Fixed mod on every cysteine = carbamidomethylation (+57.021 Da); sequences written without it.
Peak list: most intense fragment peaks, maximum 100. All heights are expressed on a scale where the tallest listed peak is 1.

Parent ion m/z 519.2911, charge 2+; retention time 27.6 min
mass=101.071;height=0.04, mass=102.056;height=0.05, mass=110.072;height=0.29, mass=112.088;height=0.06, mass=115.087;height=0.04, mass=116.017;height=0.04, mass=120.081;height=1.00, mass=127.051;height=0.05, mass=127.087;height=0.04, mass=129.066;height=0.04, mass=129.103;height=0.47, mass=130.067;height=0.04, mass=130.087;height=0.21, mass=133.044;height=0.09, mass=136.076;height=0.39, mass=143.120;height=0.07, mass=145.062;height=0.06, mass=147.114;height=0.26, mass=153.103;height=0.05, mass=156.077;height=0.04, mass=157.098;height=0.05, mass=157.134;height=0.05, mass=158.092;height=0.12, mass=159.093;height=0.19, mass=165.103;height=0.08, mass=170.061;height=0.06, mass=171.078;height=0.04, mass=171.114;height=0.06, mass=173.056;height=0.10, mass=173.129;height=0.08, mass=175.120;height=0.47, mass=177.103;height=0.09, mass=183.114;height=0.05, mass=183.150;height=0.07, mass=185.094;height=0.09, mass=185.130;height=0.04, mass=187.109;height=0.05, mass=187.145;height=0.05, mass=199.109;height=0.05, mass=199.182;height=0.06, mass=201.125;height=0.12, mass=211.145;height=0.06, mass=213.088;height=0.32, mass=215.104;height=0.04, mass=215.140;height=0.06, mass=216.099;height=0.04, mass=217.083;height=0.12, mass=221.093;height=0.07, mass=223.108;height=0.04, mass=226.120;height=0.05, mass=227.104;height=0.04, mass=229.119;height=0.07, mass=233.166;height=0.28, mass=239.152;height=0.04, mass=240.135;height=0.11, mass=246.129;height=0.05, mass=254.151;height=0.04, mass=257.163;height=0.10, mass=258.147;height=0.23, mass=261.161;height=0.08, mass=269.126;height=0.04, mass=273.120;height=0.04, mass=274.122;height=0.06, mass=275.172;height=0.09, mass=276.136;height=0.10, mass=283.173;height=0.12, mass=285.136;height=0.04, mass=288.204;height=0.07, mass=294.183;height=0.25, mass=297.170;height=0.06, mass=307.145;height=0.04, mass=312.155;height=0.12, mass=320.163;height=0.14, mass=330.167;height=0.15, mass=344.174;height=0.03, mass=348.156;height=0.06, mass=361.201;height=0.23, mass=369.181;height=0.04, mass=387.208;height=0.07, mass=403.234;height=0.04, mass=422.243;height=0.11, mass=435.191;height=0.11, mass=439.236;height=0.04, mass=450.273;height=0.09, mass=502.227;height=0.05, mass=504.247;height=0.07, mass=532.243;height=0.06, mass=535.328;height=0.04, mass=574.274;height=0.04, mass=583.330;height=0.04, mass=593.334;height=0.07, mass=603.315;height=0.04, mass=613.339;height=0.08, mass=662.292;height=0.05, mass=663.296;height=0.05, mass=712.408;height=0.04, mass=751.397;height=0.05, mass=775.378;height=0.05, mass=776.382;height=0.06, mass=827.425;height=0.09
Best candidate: LPDVYGVFK
Probability: 99%
Molecular formula: C51H76N10O13; Monoisotopic mass: 1036.5593 Da; Precursor error: +8.0 ppm; Intensity explained: 33%; Backbone bonds with an ion: 6 of 8; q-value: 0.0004; Observed mass: 1036.568 Da
Identified fragments: 120.081 = Imm-F | 129.103 = y1-H2O | 130.087 = y1-NH3 | 136.076 = Imm-Y | 147.114 = y1 | 183.150 = a2 | 211.145 = b2 | 294.183 = y2 | 312.155 = internal PDV | 320.163 = internal VYG | 435.191 = internal DVYG | 450.273 = y4 | 532.243 = internal PDVYG | 613.339 = y5 | 712.408 = y6

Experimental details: The study's record names Rattus norvegicus and Clonorchis sinensis. Digestion: trypsin. MS used: LTQ Orbitrap Elite.